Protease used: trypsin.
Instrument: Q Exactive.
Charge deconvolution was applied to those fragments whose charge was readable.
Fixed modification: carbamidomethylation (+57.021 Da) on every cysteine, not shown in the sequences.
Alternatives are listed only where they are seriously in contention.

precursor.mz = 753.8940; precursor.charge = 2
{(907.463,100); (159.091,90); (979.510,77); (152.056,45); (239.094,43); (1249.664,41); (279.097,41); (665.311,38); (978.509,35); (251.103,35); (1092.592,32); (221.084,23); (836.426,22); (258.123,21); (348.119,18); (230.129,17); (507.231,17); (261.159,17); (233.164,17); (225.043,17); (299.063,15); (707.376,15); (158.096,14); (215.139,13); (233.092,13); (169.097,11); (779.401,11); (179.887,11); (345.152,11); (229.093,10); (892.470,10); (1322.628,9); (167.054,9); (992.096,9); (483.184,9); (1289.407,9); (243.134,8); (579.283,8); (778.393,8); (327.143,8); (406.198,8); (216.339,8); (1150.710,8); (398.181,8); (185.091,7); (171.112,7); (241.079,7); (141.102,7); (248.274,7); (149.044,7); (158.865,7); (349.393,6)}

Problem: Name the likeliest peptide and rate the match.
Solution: WASAISLISATSGDK
Conf.: secure, 99%

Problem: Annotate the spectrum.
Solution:
406.198  y4
665.311  y7
778.393  y8
978.509  y10
1249.664  y13
258.123  b2
345.152  b3
327.143  b3-H2O
398.181  b4-H2O
230.129  a2
159.091  imm(W)

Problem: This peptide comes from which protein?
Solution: Splicing factor 3B subunit 3 (teg-4, O44985), residues 856 to 870.

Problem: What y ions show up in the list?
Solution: y4, y7, y8, y10 and y13.

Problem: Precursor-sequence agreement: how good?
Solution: Compared with the calculated m/z (753.8936), the error amounts to +0.6 ppm.